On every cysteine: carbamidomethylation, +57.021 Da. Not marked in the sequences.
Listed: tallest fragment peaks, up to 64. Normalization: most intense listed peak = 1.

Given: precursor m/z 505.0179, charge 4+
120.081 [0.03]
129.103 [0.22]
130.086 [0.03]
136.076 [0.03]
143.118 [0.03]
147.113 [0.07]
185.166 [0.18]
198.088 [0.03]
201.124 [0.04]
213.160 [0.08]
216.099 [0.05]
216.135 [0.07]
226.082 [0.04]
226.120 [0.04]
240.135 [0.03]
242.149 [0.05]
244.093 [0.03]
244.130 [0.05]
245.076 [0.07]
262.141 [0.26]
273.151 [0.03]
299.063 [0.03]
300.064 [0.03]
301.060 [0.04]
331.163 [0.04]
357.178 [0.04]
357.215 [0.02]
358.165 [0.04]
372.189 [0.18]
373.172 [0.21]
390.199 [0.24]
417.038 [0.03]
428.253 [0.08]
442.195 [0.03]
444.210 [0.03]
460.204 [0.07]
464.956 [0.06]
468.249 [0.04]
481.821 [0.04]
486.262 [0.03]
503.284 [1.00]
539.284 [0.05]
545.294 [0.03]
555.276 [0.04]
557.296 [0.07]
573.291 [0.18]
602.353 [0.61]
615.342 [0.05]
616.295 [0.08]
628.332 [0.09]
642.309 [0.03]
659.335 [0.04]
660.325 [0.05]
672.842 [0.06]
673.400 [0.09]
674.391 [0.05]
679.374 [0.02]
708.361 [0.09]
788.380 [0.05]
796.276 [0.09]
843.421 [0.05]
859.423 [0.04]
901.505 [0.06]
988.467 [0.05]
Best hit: SKDELSQAEKDLAVLQDK
ID confidence: 99%
PTMs: none
Molecular formula: C85H145N23O33
Precursor mass error: +2.5 ppm
Intensity explained: 83%
Taxon: Homo sapiens
Measured neutral mass: 2016.042 Da
Order taken from the database: S1-K2
Labelled peaks: 129.103 = y1-H2O | 130.086 = y1-NH3 | 147.113 = y1 | 185.166 = int. VL-CO | 198.088 = int. SQ-H2O | 201.124 = int. LS | 213.160 = int. VL | 216.099 = int. SQ | 216.135 = b2 | 242.149 = int. LQ | 244.093 = int. QD | 244.130 = y2-H2O | 245.076 = int. DE | 262.141 = y2 | 331.163 = b3 | 357.178 = int. LQD | 357.215 = int. KDL | 358.165 = int. DEL | 372.189 = y3-H2O | 373.172 = y3-NH3 | 390.199 = y3 | 428.253 = int. KDLA | 442.195 = b4-H2O | 444.210 = int. AEKD | 460.204 = b4 | 486.262 = y4-NH3 | 503.284 = y4 | 545.294 = a5 | 555.276 = b5-H2O | 573.291 = b5 | 602.353 = y5 | 615.342 = y11²⁺ | 616.295 = b11²⁺ | 642.309 = b6-H2O | 660.325 = b6 | 672.842 = b12²⁺ | 673.400 = y6 | 679.374 = y12²⁺ | 708.361 = b13²⁺ | 788.380 = b7 | 859.423 = b8 | 901.505 = y8 | 988.467 = b9

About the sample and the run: This one is from Homo sapiens. Peptides were generated by digestion with trypsin. Peptides were fragmented with HCD.